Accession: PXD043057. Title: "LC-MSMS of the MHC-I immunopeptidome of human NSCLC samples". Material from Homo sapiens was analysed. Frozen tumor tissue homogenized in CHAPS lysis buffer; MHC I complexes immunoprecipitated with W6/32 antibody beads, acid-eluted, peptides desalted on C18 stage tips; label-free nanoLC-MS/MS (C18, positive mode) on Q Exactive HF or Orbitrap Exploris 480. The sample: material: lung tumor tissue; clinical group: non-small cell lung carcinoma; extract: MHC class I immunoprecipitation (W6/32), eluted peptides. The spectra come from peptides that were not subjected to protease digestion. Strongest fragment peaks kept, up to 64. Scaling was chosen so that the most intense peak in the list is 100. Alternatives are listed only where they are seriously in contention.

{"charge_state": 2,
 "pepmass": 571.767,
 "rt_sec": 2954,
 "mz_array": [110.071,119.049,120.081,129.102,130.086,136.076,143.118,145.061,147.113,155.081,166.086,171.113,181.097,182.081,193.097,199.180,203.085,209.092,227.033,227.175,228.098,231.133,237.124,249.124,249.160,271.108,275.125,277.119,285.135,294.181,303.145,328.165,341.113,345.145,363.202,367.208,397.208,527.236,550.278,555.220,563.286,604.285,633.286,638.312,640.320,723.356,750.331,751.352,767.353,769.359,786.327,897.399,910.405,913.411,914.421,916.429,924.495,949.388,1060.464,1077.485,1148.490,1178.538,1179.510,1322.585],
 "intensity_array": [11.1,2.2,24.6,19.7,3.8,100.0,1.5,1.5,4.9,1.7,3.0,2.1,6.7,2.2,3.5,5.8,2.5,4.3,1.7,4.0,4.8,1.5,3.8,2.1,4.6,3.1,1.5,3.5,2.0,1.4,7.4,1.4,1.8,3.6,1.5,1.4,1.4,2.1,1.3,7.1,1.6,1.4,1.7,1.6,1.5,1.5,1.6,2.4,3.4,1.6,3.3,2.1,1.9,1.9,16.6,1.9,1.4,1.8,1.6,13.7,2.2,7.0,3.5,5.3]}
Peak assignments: 166.086 y(1), 303.145 y(2), 527.236 y(4), 640.320 y(5), 769.359 y(6), 916.429 y(7), 285.135 y(2)-H2O, 751.352 y(6)-H2O, 209.092 b(2)-H2O, 110.071 imm(H), 120.081 imm(F)
Leading candidate: EPFELSHHF - near certain, 99%
Mods: none; Calculated monoisotopic mass: 1141.5193 Da; Protein: Microcephalin (MCPH1, Q8NEM0); Residues: 726-734; Protein's organism: Homo sapiens; Measured neutral mass: 1141.519 Da; Residues whose order the peaks leave open: E1-P2, S6-H7